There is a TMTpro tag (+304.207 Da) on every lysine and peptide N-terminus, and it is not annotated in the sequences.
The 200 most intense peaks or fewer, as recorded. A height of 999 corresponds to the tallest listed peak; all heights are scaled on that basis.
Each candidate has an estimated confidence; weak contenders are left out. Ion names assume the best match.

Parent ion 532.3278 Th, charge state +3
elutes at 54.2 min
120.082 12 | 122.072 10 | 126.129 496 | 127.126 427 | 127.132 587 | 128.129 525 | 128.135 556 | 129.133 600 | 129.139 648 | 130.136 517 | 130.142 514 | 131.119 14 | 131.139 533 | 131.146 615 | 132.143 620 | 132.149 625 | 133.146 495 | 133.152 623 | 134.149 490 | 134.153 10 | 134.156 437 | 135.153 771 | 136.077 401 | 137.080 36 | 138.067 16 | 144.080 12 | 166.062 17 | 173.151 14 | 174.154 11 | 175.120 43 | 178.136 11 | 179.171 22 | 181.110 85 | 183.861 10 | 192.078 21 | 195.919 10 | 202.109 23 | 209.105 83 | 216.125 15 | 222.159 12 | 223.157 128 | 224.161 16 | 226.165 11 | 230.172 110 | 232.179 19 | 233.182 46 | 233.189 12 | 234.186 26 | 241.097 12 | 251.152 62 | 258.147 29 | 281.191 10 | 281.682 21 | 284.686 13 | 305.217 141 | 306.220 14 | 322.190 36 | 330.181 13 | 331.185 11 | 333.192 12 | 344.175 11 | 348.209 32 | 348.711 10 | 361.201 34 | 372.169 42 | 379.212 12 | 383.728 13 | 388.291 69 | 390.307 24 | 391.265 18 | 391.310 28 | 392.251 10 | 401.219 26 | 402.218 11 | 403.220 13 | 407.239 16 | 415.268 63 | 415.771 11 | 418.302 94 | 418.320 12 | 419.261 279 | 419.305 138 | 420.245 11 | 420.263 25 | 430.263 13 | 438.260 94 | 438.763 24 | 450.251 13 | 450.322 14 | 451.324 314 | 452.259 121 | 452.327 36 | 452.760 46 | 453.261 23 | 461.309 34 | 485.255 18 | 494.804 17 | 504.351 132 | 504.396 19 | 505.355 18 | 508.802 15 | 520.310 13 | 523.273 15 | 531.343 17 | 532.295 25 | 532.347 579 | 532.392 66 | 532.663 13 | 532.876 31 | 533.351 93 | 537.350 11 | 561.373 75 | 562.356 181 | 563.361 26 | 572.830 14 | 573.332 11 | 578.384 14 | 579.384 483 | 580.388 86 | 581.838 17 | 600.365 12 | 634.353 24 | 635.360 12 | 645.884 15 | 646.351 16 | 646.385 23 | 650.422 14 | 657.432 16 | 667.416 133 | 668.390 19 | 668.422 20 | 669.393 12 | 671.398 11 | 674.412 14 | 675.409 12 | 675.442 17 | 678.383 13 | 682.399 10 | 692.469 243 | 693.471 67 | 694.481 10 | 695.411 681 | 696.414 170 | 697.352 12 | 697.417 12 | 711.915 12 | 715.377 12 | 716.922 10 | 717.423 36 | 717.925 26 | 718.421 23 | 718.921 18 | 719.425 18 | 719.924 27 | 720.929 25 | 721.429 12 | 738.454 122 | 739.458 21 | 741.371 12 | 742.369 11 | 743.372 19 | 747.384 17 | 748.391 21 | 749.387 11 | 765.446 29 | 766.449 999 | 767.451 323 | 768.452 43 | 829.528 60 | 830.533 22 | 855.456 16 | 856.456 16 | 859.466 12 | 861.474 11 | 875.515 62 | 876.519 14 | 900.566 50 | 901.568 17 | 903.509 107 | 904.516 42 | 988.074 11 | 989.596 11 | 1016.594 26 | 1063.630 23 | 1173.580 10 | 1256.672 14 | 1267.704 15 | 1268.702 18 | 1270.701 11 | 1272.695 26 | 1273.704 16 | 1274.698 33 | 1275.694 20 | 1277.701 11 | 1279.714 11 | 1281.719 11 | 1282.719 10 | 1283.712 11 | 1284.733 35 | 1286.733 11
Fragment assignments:
y1: 451.32
y1(2+): 226.17
y2: 579.38
y3: 692.47
y4: 829.53
y4(2+): 415.27
y5: 900.57
y6: 1063.63
b1: 419.26
b3: 695.41
b4: 766.45
b5: 903.51
b5(2+): 452.26
b6: 1016.59
b6(2+): 508.80
b7(2+): 572.83
y2-H2O: 561.37
y2-NH3: 562.36
y2-NH3(2+): 281.68
y3-NH3: 675.44
b3-NH3: 678.38
a1: 391.27
a2: 504.35
a3: 667.42
a4: 738.45
a5: 875.52
int AH-CO: 181.11
int AH: 209.11
int HI-CO: 223.16
int HI: 251.15
int AHI: 322.19
int YAH: 372.17
int HIQ: 379.21
int AHIQ: 450.25
int LYAH: 485.26
imm Y: 136.08
tag ion: 305.22
tag reporter: 126.13
tag reporter: 127.13
tag reporter: 127.13
tag reporter: 128.13
tag reporter: 128.14
tag reporter: 129.13
tag reporter: 129.14
tag reporter: 130.14
tag reporter: 130.14
tag reporter: 131.14
tag reporter: 131.15
tag reporter: 132.14
tag reporter: 132.15
tag reporter: 133.15
tag reporter: 133.15
tag reporter: 134.15
tag reporter: 134.15
tag reporter: 134.16
tag reporter: 135.15
imm Y 13C: 137.08
int HI-CO 13C: 224.16
tag ion 13C: 306.22
y4(2+) 13C: 415.77
b1 13C: 420.26
y1 13C: 452.33
b5(2+) 13C: 452.76
b5(2+) 13C2: 453.26
a2 13C: 505.36
y2-NH3 13C: 563.36
b7(2+) 13C: 573.33
y2 13C: 580.39
a3 13C: 668.42
y3 13C: 693.47
b3 13C: 696.41
b3 13C2: 697.42
a4 13C: 739.46
b4 13C: 767.45
b4 13C2: 768.45
y4 13C: 830.53
a5 13C: 876.52
y5 13C: 901.57
b5 13C: 904.52
Top hit: NLYAHIQK, very strong, 99%
Elemental formula: C61[13C]14H121N15[15N]4O18
Calculated mass: 1593.9488 Da
Precursor error: +8.0 ppm
Intensity explained: 84%
From protein: Receptor-type tyrosine-protein phosphatase F (Ptprf, A2A8L5)
Position in protein: 1610-1617
Precursor neutral mass: 1593.962 Da

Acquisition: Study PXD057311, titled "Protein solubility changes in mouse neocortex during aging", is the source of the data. Organism of origin: Mus musculus. Sample details: run type: fraction series; material: neocortex; fraction: basic pH fraction 20. The digestion used trypsin. Mass spectrometer Orbitrap Exploris 480, fragmentation HCD.